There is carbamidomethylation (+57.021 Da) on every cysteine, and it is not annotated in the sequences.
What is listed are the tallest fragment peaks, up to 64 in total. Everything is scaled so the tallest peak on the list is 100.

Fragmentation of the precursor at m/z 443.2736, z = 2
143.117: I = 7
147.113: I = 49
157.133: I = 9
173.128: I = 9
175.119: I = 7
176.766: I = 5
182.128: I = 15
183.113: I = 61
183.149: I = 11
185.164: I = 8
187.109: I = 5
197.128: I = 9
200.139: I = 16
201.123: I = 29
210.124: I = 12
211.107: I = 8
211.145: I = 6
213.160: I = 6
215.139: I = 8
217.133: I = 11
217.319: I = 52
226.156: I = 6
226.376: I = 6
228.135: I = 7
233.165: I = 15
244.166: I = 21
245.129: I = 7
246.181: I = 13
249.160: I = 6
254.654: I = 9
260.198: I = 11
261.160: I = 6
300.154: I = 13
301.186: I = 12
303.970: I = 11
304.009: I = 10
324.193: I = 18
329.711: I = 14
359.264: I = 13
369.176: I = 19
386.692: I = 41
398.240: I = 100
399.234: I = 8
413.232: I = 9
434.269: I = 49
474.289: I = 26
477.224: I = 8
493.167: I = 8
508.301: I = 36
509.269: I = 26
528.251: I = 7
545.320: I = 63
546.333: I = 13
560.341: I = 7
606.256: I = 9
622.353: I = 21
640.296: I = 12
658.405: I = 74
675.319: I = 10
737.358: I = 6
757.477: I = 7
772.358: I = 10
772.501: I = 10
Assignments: 147.113 -> y1 +K | 246.181 -> y2 +V | 359.264 -> y3 +I | 474.289 -> y4 +D | 545.320 -> y5 +A | 658.405 -> y6 +L | 329.711 -> y6^2 | 757.477 -> y7 +V | 228.135 -> b2 +QV | 210.124 -> b2-18 | 211.107 -> b2-17 | 324.193 -> b3-17 | 509.269 -> b5-18 | 622.353 -> b6-18 | 200.139 -> a2 | 434.269 -> parent-18^2 | 300.154 -> int LAD
Best hit: QVLADIVK
Conf.: 0.99
Bonds covered: 7 of 7
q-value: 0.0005
Precursor neutral mass: 884.533 Da
Stretches of unproven order: none

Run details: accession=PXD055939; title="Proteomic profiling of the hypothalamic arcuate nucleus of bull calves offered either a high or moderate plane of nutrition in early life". The sample was sourced from Bos taurus. Digestion protease: trypsin. Fragmentation by HCD; spectra measured on Q Exactive HF.